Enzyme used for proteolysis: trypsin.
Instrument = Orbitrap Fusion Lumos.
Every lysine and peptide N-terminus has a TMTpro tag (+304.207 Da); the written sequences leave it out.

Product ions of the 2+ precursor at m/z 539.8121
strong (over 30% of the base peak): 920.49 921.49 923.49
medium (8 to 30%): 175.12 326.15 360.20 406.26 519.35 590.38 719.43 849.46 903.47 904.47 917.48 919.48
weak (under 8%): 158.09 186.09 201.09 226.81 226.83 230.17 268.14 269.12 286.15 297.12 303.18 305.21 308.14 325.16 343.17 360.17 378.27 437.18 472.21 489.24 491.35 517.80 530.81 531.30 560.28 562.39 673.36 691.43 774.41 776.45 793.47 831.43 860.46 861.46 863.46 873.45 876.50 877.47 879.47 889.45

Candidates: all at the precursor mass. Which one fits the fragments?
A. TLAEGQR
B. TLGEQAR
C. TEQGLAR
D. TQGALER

Option A.

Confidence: 99%
What each peak is:
360.20: y3
590.38: b3
719.43: b4
175.12: y1
519.35: b2
406.26: b1
673.36: y6
776.45: b5
343.17: y3-NH3
530.81: precursor-H2O++
691.43: a4
158.09: y1-NH3
286.15: y2-NH3
491.35: a2
560.28: y5
489.24: y4
531.30: precursor-NH3++
305.21: whole tag
562.39: a3
303.18: y2
472.21: y4-NH3
378.27: a1